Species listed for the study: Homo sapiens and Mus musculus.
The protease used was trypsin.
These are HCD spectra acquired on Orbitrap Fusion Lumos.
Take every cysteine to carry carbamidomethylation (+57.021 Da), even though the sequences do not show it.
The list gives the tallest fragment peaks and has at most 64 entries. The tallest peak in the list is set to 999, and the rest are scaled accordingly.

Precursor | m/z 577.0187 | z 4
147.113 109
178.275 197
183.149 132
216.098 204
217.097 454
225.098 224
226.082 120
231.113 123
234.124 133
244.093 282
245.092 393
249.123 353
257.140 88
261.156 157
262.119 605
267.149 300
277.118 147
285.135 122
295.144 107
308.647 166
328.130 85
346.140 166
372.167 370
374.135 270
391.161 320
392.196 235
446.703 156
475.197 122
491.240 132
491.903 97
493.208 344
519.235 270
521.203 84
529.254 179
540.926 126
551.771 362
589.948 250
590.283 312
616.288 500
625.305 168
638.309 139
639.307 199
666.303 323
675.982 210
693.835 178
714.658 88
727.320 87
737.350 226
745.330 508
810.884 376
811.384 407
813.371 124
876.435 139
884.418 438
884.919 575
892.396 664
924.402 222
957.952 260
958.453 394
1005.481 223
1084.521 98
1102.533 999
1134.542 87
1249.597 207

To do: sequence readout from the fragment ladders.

The precursor, m/z 577.0187 with charge state 4+, has neutral mass 2304.046 Da.

y ladder (C-terminus first), start = water + proton (19.018):
y1 147.113: +128.095 = K
y2 261.156: +114.043 = N
y3 392.196: +131.040 = M
y4 529.254: +137.058 = H
y5 616.288: +87.034 = S
y6 745.330: +129.042 = E
y7 892.396: +147.066 = F
y8 1005.481: +113.085 = L/I
y9 1102.533: +97.052 = P
y10 1249.597: +147.064 = F
Last y ion to whole peptide (MH+): 1055.46 = residues not identified by this step

Beginning at a proton (1.007), read the b ions from the N-terminus:
b2 262.119: +261.112 = a gap consistent with F + N
b3 391.161: +129.042 = E

Given the precursor mass, the b ion at 391.161 and the y ion at 1249.597 break bonds that are 665.30 apart: residues not identified by this step

From these steps alone: [gap 261.112]E[gap 665.30]FPLFESHMNK. L = Leu or Ile.

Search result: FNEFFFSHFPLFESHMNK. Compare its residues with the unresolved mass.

261.112 Da is FN, whose residues add up to 261.111.
665.30 Da is FFFSH, whose residues add up to 665.296.
The whole peptide comes to 2304.046 Da, against 2304.046 measured.

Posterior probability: 0.99
Marked peaks: 1102.533 y9, 892.396 y7, 262.119 b2, 884.919 y14^2 isotope, 745.330 y6, 616.288 y5, 884.418 y14^2, 811.384 y13^2 isotope, 958.453 y15^2 isotope, 245.092 b2-NH3, 810.884 y13^2, 372.167 internal FSH, 551.771 y9^2, 249.123 internal EF-CO, 391.161 b3, 590.283 y14^3 isotope, 267.149 internal FF-CO, 244.093 internal NE, 519.235 internal FFSH, 374.135 b3-NH3, 957.952 y15^2, 589.948 y14^3, 392.196 y3, 737.350 y12^2, 225.098 internal SH, 1005.481 y8, 1249.597 y10, 216.098 internal NE-CO, 529.254 y4, 693.835 y11^2, 625.305 y10^2, 308.647 y5^2, 261.156 y2, 446.703 y7^2, 277.118 internal EF, 234.124 a2, 540.926 y13^3, 285.135 internal HF, 226.082 internal NE-H2O, 147.113 y1, 295.144 internal FF, 1084.521 y9-H2O, 491.903 y12^3, 257.140 internal HF-CO, 727.320 y6-H2O, 521.203 b4-NH3